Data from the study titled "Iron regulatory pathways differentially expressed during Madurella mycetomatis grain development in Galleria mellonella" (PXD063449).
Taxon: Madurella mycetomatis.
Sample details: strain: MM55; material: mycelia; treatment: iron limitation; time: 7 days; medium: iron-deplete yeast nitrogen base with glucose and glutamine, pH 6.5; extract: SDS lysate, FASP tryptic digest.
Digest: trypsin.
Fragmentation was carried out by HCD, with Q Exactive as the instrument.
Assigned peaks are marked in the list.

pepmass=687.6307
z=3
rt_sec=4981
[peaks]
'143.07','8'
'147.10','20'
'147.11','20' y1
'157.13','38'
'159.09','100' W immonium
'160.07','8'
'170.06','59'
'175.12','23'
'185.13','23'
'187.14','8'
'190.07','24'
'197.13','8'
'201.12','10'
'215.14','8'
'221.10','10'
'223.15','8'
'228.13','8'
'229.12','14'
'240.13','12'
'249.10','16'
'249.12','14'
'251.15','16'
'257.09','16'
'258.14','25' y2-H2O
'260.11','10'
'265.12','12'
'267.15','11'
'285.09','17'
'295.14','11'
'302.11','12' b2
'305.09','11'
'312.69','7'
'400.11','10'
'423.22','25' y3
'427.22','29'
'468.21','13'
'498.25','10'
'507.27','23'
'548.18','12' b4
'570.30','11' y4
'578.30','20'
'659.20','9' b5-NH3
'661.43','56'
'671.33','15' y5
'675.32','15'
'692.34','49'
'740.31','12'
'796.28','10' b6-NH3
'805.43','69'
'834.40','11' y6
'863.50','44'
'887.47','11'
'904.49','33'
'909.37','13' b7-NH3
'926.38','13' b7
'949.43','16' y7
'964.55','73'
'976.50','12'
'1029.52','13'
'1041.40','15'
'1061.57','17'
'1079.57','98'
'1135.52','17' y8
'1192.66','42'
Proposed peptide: WDDMQHLWDYTFFEK (0.99)
Modifications: none
Molecular formula: C98H125N21O27S
Calculated mass: 2059.8774 Da
Precursor error: -3.5 ppm
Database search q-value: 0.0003
Protein: Actin-related protein 2 (MMYC01_207413, A0A175VXM9)
Location: 81-95